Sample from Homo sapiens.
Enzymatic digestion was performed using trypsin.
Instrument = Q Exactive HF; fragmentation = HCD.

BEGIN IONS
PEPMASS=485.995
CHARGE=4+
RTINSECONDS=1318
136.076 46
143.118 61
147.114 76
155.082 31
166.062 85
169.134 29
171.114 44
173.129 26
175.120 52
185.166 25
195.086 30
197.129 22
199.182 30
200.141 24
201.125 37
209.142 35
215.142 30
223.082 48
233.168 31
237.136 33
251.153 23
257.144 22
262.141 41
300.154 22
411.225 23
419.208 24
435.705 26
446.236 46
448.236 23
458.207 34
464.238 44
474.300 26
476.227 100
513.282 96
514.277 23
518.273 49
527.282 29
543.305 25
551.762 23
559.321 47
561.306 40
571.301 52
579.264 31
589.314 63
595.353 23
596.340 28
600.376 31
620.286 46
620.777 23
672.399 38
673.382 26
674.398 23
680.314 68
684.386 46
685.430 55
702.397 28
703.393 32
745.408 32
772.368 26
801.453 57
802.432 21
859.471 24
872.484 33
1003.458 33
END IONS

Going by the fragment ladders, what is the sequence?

Precursor neutral mass is 1939.951 Da (m/z 485.995, charge state 4+).

y series, read from the C-terminus, beginning at water plus a proton (19.018):
y1 147.114: +128.096 = K
y2 262.141: +115.027 = D
y4 464.238: +202.097 = a mass that would fit A + M, or T + T
y5 579.264: +115.026 = D
y6 680.314: +101.050 = T
Gap from the last y ion to MH+: 1260.64 = an open gap

Reading the b ions from the N-terminus, with a proton (1.007) as the start:
b1 166.062: +165.055 = H with the terminal +27.99
b2 223.082: +57.020 = G
b4 419.208: +196.126 = a mass that would fit P + V
b5 476.227: +57.019 = G
b6 589.314: +113.087 = L/I
b7 702.397: +113.083 = L/I

Joining the ladders at b 702.397 and y 680.314: 559.25 = an open gap

From these steps alone: [+27.9949]-HG[gap 196.126]GLL[gap 559.25]TD[gap 202.097]DK. I and L are not distinguished.

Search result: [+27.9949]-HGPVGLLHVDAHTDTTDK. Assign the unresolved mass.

196.126 = PV (calculated 196.121)
559.25 = HVDAH (calculated 559.250)
202.097 = TT (calculated 202.095)
Calculated mass 1939.939 Da; observed 1939.951 Da.

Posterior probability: 85%
Assignments: b5 (476.23), b1 (166.06), y1 (147.11), y6 (680.31), b6 (589.31), b6-H2O (571.30), b10-H2O 2+ (518.27), b2 (223.08), b7-H2O (684.39), y11 2+ (620.29), y4 (464.24), y2 (262.14), y5 (579.26), a2 (195.09), b10 2+ (527.28), b7 (702.40), y8-H2O 2+ (435.71), b4 (419.21), a7 (674.40), y10 2+ (551.76), b8-H2O 2+ (411.23), a5 (448.24)